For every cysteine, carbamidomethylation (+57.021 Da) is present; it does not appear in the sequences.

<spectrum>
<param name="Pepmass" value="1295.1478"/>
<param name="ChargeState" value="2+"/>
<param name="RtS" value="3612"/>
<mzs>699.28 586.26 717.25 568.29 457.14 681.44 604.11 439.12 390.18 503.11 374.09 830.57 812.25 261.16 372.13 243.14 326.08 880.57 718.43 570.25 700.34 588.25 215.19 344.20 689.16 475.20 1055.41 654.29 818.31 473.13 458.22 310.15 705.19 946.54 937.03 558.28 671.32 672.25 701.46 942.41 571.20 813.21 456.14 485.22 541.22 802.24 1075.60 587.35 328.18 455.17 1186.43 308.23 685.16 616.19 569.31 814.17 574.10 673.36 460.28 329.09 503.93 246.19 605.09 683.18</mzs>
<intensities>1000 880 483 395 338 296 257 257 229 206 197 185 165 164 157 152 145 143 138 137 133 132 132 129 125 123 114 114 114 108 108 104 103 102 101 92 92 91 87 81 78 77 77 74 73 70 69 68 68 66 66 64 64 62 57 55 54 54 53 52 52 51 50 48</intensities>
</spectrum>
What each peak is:
b2-H2O: 243.14
y2: 246.19
b2: 261.16
b3-H2O: 372.13
b3: 390.18
y4: 460.28
a4: 475.20
b4-H2O: 485.22
b4: 503.11
b4 13C: 503.93
b5-H2O: 586.26
b5-H2O 13C: 587.35
b5: 604.11
b5 13C: 605.09
b6-H2O: 699.28
b6-H2O 13C: 700.34
y6: 705.19
b6: 717.25
b6 13C: 718.43
b7-H2O: 812.25
b7-H2O 13C: 813.21
y7: 818.31
b7: 830.57
y15²⁺: 880.57
y16²⁺: 937.03
y8: 946.54
y9: 1075.60
ID: EMELTLIPDQDTQEQIMNTIVK - 0.99
Mass error: +3.7 ppm
Bonds covered: 12 of 21
Taxon: Bacillus subtilis
Observed mass: 2588.281 Da
Order not shown by the fragments: E1-M2, P8-Q13, M17-N18, T19-I20, V21-K22

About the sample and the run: The sample material stems from Bacillus subtilis subsp. subtilis NCIB 3610 = ATCC 6051 = DSM 10. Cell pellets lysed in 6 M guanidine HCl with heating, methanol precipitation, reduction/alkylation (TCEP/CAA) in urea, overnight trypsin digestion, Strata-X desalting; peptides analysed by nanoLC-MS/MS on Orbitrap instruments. Sample conditions: strain: NCIB 3610; material: pellicle biofilm cells; time: 32 h. Protein cleavage by trypsin. Acquired with HCD fragmentation. Fragment m/z values are accurate only to about 0.5.